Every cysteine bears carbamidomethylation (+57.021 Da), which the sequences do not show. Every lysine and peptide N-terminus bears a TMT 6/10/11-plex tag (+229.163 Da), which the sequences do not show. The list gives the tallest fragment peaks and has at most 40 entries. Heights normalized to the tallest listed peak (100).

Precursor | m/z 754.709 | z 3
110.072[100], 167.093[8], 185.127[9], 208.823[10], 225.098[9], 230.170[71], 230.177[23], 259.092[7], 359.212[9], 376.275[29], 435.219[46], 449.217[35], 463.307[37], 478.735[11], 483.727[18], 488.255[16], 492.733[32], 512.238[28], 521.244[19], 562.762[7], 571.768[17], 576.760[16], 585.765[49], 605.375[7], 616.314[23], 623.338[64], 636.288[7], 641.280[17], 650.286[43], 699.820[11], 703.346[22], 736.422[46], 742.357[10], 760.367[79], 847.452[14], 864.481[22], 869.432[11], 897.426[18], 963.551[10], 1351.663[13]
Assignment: EEQSGHSGEEVQLCSK
ID confidence: near certain, 99%
Modifications: only the fixed ones | Molecular formula: C87[13C]8H154N24[15N]2O35S | Monoisotopic mass: 2261.1000 Da | Explained intensity: 84% | Organism: Homo sapiens
Annotated peaks:
110.072 → imm. H
225.098 → int HS
230.170 → cleaved tag
259.092 → int EE
359.212 → b1
376.275 → y1
449.217 → b6²⁺
463.307 → y2
483.727 → b7-H2O²⁺
488.255 → b2
492.733 → b7²⁺
512.238 → b8-H2O²⁺
521.244 → b8²⁺
576.760 → b9-H2O²⁺
585.765 → b9²⁺
616.314 → b3
623.338 → y3
641.280 → b10-H2O²⁺
650.286 → b10²⁺
699.820 → b11²⁺
703.346 → b4
736.422 → y4
742.357 → b5-H2O
760.367 → b5
847.452 → y5-NH3
864.481 → y5
869.432 → a6
897.426 → b6
963.551 → y6

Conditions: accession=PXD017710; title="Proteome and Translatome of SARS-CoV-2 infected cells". The sample was prepared from Homo sapiens. Sample details: run type: fraction series; material: cells; fraction: 3. The peptides come from proteins digested with trypsin. The instrument in this experiment was Q Exactive HF; ions were fragmented by HCD.